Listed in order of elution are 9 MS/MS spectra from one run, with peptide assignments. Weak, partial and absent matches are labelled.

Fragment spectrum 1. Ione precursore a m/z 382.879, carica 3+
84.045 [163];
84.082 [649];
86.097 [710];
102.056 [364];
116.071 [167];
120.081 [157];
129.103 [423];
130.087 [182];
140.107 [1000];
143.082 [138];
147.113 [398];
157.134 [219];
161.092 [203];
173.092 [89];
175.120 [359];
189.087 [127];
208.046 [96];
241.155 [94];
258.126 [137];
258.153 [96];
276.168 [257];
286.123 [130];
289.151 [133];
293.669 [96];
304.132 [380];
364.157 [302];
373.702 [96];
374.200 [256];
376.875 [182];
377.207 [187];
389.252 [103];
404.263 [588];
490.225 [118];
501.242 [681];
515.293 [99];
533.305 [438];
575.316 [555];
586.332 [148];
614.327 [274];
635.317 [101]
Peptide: TRENLEKTR (almost certain)
Elemental formula: C46H83N17O17
Matched intensity: 48%
Bonds covered: 6 of 8
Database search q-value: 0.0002
Protein match: Caveolae-associated protein 1 (CAVIN1, Q6NZI2)
Fragment ions:
  175.120 y1+ +R
  276.168 y2+ +T
  404.263 y3+ +K
  533.305 y4+ +E
  258.153 b2+ +TR
  501.242 b4+ +EN
  614.327 b5+ +L
  515.293 y4-H2O+
  586.332 a5+
  376.875 prec-H2O+++
  377.207 prec-NH3+++
  84.045 imm(E-H2O)
  84.082 imm(K-NH3)
  86.097 imm(L/I)
  102.056 imm(E)

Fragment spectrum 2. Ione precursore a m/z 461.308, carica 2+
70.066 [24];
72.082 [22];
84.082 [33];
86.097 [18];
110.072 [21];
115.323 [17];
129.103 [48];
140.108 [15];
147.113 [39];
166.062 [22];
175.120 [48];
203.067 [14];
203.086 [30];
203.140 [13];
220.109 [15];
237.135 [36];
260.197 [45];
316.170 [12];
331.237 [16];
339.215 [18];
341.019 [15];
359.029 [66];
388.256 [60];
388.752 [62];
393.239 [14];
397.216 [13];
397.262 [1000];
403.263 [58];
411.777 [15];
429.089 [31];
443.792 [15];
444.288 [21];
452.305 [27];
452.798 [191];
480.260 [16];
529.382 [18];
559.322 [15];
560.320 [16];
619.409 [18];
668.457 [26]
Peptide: VHRLLRK (highly likely)
Elemental formula: C41H76N16O8
Matched intensity: 29%
Bonds covered: 5 of 6
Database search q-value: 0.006
Fragment ions:
  147.113 y1+ +K
  529.382 y4+ +LLR
  411.777 y6++ +HR
  237.135 b2+ +VH
  393.239 b3+ +R
  619.409 b5+ +LL
  388.256 b6++ +R
  129.103 y1-H2O+
  668.457 y5-NH3+
  403.263 y6-NH3++
  452.305 prec-H2O++
  452.798 prec-NH3++
  72.082 imm(V)
  84.082 imm(K-NH3)
  86.097 imm(L/I)
  110.072 imm(H)

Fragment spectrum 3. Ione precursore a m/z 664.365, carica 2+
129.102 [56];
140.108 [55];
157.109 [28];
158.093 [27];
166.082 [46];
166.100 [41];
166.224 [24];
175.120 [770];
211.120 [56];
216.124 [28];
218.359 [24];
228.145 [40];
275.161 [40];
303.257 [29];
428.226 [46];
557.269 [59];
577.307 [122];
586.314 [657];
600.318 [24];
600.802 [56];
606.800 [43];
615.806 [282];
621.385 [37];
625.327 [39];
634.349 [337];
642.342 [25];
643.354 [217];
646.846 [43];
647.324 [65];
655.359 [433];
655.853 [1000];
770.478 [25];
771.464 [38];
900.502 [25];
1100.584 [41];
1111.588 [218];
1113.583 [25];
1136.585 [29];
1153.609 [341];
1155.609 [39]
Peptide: ARAEEAAGQLRR (highly likely)
Elemental formula: C53H94N22O18
Matched intensity: 55%
Bonds covered: 4 of 11
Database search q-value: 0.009
Protein match: Retinol dehydrogenase 14 (RDH14, Q9HBH5)
Fragment ions:
  175.120 y1+ +R
  771.464 y7+
  900.502 y8+ +E
  1100.584 y10+ +AE
  228.145 b2+ +AR
  428.226 b4+ +AE
  557.269 b5+ +E
  1153.609 b11+
  577.307 b11++
  157.109 y1-H2O+
  158.093 y1-NH3+
  211.120 b2-NH3+
  1136.585 b11-NH3+
  655.359 prec-H2O++
  655.853 prec-NH3++

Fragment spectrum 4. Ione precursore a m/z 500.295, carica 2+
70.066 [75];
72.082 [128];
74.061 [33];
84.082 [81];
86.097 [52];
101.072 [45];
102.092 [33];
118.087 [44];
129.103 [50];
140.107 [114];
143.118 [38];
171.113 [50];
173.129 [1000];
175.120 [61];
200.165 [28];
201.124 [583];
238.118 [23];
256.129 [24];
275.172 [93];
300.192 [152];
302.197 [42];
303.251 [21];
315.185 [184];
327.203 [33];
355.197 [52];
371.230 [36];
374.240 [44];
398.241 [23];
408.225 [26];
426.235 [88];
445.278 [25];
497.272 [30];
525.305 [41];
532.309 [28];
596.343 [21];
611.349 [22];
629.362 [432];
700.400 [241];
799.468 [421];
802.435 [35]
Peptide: TVVAPSAVAGK (almost certain)
Elemental formula: C44H78N12O14
Matched intensity: 86%
Bonds covered: 7 of 10
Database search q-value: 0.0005
Protein match: NADH dehydrogenase [ubiquinone] 1 beta subcomplex subunit 11, mitochondrial (NDUFB11, Q9NX14)
Fragment ions:
  275.172 y3+ +AGK
  374.240 y4+ +V
  445.278 y5+ +A
  532.309 y6+ +S
  629.362 y7+ +P
  315.185 y7++
  700.400 y8+ +A
  799.468 y9+ +V
  201.124 b2+ +TV
  300.192 b3+ +V
  371.230 b4+ +A
  129.103 y1-H2O+
  611.349 y7-H2O+
  74.061 a1+
  173.129 a2+
  143.118 internal VA-CO
  171.113 internal VA
  238.118 internal APS-H2O
  256.129 internal APS
  355.197 internal VAPS
  426.235 internal PSAVA
  70.066 imm(P)
  72.082 imm(V)
  84.082 imm(K-NH3)

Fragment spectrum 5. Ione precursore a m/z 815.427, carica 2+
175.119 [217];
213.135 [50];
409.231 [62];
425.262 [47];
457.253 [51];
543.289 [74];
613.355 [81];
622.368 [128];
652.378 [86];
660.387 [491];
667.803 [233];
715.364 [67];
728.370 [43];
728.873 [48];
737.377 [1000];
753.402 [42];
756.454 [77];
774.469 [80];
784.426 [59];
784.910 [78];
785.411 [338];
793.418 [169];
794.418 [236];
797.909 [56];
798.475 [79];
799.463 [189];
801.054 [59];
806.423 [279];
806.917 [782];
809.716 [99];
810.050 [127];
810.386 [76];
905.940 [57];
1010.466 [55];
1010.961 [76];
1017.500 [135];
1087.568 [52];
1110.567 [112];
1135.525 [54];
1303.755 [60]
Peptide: [Acetyl]-TTAARPTFEPARGGR (about even)
Fragment ions:
  175.119 y1+ +R
  613.355 y6+
  1087.568 y10+
  543.289 b5+
  1017.500 b9+
  728.370 b14++
  806.423 prec-H2O++
  806.917 prec-NH3++
  728.873 b14++ 13C

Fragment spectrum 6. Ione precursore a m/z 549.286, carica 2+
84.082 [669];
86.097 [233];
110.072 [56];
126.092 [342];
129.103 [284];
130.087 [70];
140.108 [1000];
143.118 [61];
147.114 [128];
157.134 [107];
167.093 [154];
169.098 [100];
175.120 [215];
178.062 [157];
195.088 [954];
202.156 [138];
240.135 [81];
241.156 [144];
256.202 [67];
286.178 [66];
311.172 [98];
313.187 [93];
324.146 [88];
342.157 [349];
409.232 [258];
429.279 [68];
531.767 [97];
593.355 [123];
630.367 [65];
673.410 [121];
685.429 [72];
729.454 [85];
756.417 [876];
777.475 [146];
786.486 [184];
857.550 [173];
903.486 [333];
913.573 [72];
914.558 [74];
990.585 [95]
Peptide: GHFPFTHVR (highly likely)
Elemental formula: C52H72N16O11
Matched intensity: 36%
Bonds covered: 3 of 8
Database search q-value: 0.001
Protein match: Adapter molecule crk (CRK, P46108)
Fragment ions:
  175.120 y1+ +R
  756.417 y6+
  903.486 y7+ +F
  195.088 b2+ +GH
  342.157 b3+ +F
  324.146 b3-H2O+
  167.093 a2+
  110.072 imm(H)

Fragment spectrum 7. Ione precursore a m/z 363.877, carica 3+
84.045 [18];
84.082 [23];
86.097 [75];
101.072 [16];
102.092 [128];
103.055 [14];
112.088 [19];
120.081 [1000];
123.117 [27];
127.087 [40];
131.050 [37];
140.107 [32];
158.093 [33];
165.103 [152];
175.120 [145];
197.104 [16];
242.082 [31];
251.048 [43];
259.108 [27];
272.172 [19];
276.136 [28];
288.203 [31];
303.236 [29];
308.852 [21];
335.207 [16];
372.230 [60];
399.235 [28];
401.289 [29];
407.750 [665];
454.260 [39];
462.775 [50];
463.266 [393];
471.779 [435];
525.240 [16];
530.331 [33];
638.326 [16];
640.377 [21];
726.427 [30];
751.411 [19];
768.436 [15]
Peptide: FQAGRELLR (almost certain)
Elemental formula: C48H80N16O13
Matched intensity: 81%
Bonds covered: 7 of 8
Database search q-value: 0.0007
Protein match: Secernin-2 (SCRN2, Q96FV2)
Fragment ions:
  175.120 y1+ +R
  288.203 y2+ +L
  401.289 y3+ +L
  530.331 y4+ +E
  372.230 y6++ +GR
  407.750 y7++ +A
  471.779 y8++ +Q
  276.136 b2+ +FQ
  158.093 y1-NH3+
  335.207 y5-NH3++
  726.427 y6-NH3+
  399.235 y7-NH3++
  462.775 y8-H2O++
  463.266 y8-NH3++
  259.108 b2-NH3+
  84.045 imm(E-H2O)
  86.097 imm(L/I)
  101.072 imm(Q)
  112.088 imm(R-NH3)
  120.081 imm(F)

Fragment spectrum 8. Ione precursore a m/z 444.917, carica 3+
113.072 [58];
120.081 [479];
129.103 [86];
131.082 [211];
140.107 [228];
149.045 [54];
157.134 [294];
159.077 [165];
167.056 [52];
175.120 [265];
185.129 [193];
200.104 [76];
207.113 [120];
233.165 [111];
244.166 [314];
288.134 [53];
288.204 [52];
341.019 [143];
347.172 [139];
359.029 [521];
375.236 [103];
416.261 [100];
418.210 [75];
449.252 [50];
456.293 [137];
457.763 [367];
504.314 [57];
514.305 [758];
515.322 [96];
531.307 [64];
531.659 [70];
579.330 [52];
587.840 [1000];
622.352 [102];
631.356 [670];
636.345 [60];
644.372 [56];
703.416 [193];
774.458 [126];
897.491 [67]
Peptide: ASFLNREVLQR (almost certain)
Elemental formula: C58H97N19O17
Matched intensity: 57%
Bonds covered: 7 of 10
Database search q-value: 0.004
Protein match: Xaa-Pro dipeptidase (PEPD, P12955)
Fragment ions:
  175.120 y1+ +R
  416.261 y3+ +LQ
  644.372 y5+ +EV
  457.763 y7++ +NR
  514.305 y8++ +L
  587.840 y9++ +F
  631.356 y10++ +S
  159.077 b2+ +AS
  897.491 y7-NH3+
  449.252 y7-NH3++
  579.330 y9-NH3++
  622.352 y10-H2O++
  288.134 b3-H2O+
  131.082 a2+
  531.307 internal FLNR
  120.081 imm(F)

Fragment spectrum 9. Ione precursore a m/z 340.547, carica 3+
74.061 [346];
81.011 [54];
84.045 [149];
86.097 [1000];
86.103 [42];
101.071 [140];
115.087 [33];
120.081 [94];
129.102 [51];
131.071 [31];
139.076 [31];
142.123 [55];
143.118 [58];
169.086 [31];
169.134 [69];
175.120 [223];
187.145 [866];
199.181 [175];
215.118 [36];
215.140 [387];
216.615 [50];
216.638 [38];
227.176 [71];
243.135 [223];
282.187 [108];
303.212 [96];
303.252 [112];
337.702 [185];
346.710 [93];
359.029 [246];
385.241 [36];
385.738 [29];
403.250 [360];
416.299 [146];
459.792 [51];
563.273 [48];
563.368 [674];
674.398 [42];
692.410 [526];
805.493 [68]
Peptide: TLLEFLKR (almost certain)
Elemental formula: C48H82N12O12
Matched intensity: 83%
Bonds covered: 7 of 7
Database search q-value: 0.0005
Protein match: Translation initiation factor eIF2B subunit alpha (EIF2B1, Q14232)
Fragment ions:
  175.120 y1+ +R
  303.212 y2+ +K
  416.299 y3+ +L
  563.368 y4+ +F
  282.187 y4++
  692.410 y5+ +E
  346.710 y5++
  805.493 y6+ +L
  403.250 y6++
  459.792 y7++ +L
  215.140 b2+ +TL
  674.398 y5-H2O+
  337.702 y5-H2O++
  74.061 a1+
  187.145 a2+
  199.181 internal LL-CO
  227.176 internal LL
  243.135 internal LE
  84.045 imm(E-H2O)
  86.097 imm(L/I)
  120.081 imm(F)

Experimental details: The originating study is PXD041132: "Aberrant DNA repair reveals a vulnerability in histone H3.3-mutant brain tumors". This one is from Homo sapiens. The sample: strain: U2OS; material: cells (histone gel bands from total extract). The protease used was trypsin. Fragment spectra were generated by HCD and measured on Q Exactive HF.